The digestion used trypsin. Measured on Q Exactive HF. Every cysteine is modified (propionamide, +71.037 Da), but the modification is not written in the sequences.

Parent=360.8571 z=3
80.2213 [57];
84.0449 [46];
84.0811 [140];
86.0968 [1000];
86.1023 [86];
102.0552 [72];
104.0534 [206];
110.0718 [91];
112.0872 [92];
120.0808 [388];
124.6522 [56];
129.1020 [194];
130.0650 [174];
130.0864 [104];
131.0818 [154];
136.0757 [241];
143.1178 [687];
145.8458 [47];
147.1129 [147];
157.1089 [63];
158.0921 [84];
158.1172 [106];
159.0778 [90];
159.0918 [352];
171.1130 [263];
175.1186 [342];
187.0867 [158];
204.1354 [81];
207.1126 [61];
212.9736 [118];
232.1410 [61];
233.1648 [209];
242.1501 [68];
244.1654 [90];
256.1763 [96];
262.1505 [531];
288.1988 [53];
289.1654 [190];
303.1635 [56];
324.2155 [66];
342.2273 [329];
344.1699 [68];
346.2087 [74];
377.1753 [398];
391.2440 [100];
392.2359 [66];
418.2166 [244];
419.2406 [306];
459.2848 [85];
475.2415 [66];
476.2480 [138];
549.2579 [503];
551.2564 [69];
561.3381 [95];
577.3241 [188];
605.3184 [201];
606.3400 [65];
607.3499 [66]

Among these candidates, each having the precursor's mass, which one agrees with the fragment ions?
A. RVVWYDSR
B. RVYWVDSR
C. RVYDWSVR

It's B: RVYWVDSR. Matches among the b and y ions: 4 for A, 8 for B and 3 for C.

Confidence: 0.99
Ions assigned:
112.0872: R-NH3 immonium
120.0808: b2-NH3++
136.0757: Y immonium
157.1089: y1-H2O+
158.0921: y1-NH3+
159.0918: W immonium
175.1186: y1+
256.1763: b2+
262.1505: y2+
303.1635: b4++
377.1753: y3+
391.2440: a3+
419.2406: b3+
476.2480: y4+
577.3241: a4+
605.3184: b4+